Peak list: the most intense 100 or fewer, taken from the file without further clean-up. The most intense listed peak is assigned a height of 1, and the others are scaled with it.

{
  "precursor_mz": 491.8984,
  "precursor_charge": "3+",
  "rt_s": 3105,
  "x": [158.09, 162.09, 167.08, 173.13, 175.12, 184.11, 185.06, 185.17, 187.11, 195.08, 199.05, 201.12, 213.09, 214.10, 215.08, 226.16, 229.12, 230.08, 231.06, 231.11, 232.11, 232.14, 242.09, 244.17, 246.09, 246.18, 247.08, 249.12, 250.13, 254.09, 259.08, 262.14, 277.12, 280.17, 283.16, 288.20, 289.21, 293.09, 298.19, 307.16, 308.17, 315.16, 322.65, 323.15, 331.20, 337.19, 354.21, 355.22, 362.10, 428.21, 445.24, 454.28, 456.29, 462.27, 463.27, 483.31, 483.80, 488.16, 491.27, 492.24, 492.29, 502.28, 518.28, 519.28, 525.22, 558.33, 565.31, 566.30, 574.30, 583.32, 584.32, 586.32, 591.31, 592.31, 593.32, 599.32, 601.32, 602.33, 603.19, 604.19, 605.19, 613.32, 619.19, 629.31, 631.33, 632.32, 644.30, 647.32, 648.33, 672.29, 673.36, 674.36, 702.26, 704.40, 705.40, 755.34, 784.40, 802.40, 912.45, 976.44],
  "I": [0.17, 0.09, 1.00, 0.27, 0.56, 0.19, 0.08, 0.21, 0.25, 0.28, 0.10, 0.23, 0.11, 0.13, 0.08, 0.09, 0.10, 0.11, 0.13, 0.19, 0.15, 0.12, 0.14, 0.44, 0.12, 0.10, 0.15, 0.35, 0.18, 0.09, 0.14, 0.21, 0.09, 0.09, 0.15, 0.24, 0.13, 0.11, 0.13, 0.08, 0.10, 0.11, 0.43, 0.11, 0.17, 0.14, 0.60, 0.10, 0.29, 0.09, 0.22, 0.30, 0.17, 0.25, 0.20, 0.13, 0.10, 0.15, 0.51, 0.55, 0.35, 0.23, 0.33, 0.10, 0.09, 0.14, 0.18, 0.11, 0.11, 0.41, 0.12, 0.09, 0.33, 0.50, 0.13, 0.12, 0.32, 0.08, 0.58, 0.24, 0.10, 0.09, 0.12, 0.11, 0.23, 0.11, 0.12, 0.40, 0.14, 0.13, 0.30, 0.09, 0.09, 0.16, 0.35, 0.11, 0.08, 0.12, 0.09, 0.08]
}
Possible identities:
#1 GLHC[+57.0215]GFEDLNSPK	good, 90%
Elemental formula: C63H96N18O21S
Error: +1.1 ppm
Explained intensity: 11%
Bond coverage: 8 of 12
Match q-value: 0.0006
Observed mass: 1472.673 Da
Order not fixed by the main ion series: G1-H3, C4-G5, P12-K13
Peaks accounted for: 244.17: y2 | 673.36: y6 | 445.24: y4 | 331.20: y3 | 558.33: y5 | 672.29: b6 | 802.40: y7 | 644.30: a6 | 308.17: b3 | 525.22: b5 | 674.36: y6 13C | 226.16: y2-H2O | 428.21: y4-NH3 | 784.40: y7-H2O

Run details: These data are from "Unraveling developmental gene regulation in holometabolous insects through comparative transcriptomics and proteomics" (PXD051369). Sample organism: Bombyx mori. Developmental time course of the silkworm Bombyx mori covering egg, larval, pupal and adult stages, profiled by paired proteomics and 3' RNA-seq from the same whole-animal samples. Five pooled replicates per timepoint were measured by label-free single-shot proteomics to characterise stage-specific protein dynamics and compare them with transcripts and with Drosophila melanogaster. Experimental condition: material: whole animal; time: pupa, day 3 post-pupation; stage: pupa. Proteins were subjected to digestion with trypsin. Spectra were acquired by HCD fragmentation; the instrument was Orbitrap Exploris 480.